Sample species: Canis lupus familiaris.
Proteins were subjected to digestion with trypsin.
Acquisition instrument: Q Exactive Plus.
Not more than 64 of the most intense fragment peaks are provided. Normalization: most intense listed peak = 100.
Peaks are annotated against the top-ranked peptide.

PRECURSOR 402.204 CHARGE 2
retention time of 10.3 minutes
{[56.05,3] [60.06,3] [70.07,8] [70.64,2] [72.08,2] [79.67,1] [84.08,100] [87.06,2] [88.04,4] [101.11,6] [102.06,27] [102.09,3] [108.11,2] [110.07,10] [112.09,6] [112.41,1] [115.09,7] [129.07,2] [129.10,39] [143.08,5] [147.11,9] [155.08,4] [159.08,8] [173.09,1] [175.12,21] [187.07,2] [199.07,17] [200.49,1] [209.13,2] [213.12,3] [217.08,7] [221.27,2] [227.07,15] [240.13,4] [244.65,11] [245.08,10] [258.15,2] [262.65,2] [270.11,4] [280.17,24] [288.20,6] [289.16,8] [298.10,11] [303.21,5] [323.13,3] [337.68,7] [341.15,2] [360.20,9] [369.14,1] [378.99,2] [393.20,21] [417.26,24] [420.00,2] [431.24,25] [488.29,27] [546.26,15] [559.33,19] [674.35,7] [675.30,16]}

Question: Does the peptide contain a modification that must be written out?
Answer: No, nothing to report.

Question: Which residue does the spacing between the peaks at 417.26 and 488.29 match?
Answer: Peak-to-peak difference 71.03; matches alanine (A), residue mass 71.04.

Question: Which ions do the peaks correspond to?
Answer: 147.11 (y1) | 303.21 (y2) | 417.26 (y3) | 488.29 (y4) | 244.65 (y4^2) | 559.33 (y5) | 280.17 (y5^2) | 674.35 (y6) | 337.68 (y6^2) | 245.08 (b2) | 129.10 (y1-18) | 227.07 (b2-18) | 298.10 (b3-18) | 369.14 (b4-18) | 102.06 (a1) | 217.08 (a2) | 393.20 (parent-18^2) | 84.08 (immonium K-17) | 87.06 (immonium N) | 88.04 (immonium D) | 101.11 (immonium K) | 112.09 (immonium R-17)

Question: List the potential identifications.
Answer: EDAANRK - high

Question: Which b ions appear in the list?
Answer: b2.

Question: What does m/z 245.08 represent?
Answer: m/z 245.08 is b2: the first 2 residues (ED), charge 1+.

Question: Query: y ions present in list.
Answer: y1, y2, y3, y4, y5 and y6.

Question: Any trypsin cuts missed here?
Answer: The sequence shows 1: after R6.